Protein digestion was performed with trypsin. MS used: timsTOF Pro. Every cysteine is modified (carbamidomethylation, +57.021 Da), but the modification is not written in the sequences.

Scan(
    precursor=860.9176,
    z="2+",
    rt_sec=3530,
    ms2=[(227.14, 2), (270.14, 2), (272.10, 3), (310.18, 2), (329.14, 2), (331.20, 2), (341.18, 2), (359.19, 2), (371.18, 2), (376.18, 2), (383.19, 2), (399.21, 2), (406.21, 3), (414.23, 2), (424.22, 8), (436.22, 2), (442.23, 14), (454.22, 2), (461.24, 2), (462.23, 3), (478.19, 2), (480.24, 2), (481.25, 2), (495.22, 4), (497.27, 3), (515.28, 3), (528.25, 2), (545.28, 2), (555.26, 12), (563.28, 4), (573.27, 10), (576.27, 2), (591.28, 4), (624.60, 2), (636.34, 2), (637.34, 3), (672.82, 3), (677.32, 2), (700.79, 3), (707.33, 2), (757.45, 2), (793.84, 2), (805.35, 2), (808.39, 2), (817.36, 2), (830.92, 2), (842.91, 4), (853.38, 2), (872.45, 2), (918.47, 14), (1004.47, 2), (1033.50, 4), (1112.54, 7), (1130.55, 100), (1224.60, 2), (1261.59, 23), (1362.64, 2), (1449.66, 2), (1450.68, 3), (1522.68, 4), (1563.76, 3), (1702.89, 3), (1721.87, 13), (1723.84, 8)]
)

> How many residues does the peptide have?
Number of residues: 17.

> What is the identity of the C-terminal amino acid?
Lysine, symbol K.

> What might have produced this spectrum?
SALSTMPDGPQSLSAMK (very high, 99%)

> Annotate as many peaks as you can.
1130.55  y11
1261.59  y12
442.23  b5-18
918.47  y9
573.27  b6-18
1112.54  y11-18
495.22  internal-PDGPQ
563.28  a6
591.28  b6
1033.50  y10
672.82  y13-18^2
1362.64  y13
436.22  y4
359.19  b4
808.39  y16-18^2
636.34  y6
331.20  a4
341.18  b4-18
1449.66  y14

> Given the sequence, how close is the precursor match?
The error is +2.0 ppm, given a calculated m/z of 860.9159.

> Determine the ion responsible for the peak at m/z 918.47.
mz=918.47; ion=y9; description=the last 9 residues (GPQSLSAMK), charge 1+

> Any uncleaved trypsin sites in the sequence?
No missed cleavages.

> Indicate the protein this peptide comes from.
Complement C5-like (LOC113080102, A0A6P6NJ04, Carassius auratus), residues 302 to 318 (other genes whose proteins hold it: 6).